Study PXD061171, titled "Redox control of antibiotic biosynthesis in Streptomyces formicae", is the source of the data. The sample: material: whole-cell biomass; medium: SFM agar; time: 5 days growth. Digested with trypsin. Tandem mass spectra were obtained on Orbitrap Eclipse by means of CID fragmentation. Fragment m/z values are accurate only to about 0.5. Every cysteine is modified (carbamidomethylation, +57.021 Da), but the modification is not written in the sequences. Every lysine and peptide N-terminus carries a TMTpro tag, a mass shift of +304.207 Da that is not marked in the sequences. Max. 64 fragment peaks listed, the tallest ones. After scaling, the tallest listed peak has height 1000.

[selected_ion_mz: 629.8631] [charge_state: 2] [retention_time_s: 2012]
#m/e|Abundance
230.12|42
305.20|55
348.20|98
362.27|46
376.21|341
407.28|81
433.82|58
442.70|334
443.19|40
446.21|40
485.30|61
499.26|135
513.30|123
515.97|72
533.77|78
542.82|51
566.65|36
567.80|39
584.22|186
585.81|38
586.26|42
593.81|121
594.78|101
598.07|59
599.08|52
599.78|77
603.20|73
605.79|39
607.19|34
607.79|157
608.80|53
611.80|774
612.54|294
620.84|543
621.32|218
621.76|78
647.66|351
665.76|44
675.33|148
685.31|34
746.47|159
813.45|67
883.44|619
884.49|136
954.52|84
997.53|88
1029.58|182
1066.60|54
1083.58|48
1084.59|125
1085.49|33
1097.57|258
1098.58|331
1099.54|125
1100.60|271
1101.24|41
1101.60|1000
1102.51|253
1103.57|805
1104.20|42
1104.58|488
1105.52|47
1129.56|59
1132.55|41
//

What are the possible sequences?
AHATQALSR [99%]

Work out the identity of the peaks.
a1 = 348.20, b1 = 376.21, b5++ = 407.28, y8++ or b6++ = 442.70, y4 = 446.21, a2 = 485.30, b7++ = 499.26, b2 = 513.30, b3 = 584.22, prec-H2O++ = 620.84, y6 = 675.33, b4 = 685.31, y7 = 746.47, b5 = 813.45, y8 = 883.44, b6 = 884.49, b7 = 997.53, b8-H2O = 1066.60, b8 = 1084.59, b8 isotope = 1085.49

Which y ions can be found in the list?
y4, y6, y7 and y8.

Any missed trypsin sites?
The peptide contains none.

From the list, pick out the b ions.
b1, b2, b3, b4, b5, b6, b7 and b8.